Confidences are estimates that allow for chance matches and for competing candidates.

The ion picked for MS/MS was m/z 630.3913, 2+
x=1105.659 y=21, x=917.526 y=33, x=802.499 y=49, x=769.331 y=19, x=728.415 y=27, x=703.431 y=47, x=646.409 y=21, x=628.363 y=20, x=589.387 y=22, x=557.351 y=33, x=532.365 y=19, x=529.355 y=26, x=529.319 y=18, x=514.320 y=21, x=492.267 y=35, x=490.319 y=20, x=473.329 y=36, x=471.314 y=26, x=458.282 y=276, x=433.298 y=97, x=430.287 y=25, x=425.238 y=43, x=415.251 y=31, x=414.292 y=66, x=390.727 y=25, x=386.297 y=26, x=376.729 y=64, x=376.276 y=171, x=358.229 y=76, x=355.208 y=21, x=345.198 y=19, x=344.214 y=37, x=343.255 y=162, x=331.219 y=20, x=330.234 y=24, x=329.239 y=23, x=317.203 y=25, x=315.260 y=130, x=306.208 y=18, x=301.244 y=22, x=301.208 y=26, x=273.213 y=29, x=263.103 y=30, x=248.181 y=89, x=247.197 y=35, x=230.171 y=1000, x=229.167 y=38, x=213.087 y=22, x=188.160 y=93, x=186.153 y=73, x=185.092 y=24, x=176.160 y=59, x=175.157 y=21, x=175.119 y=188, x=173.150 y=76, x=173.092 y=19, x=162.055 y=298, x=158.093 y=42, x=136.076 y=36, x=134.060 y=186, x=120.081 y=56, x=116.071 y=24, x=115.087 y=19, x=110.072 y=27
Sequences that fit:
1) [TMT6plex]-LDVGGGVGK[TMT6plex] - 99%
Modified residues: a TMT 6/10/11-plex tag on the N-terminus and a TMT 6/10/11-plex tag on K9
Theoretical neutral mass: 1258.7651 Da
Mass error: +2.4 ppm
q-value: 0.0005
Stretches of unproven order: none
Assignments:
| m/z | ion |
|---|---|
| 376.28 | y1 |
| 433.30 | y2 |
| 532.37 | y3 |
| 589.39 | y4 |
| 646.41 | y5 |
| 703.43 | y6 |
| 802.50 | y7 |
| 917.53 | y8 |
| 343.26 | b1 |
| 458.28 | b2 |
| 557.35 | b3 |
| 728.42 | b6 |
| 315.26 | a1 |
| 430.29 | a2 |
| 529.36 | a3 |
| 230.17 | cleaved tag |

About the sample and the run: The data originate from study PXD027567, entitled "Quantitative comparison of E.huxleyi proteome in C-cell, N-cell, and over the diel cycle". The sample comes from Emiliania huxleyi. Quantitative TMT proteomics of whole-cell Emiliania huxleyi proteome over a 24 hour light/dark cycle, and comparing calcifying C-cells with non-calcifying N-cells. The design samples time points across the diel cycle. Proteolytic enzyme: trypsin. Instrument and fragmentation method: Q Exactive HF, HCD.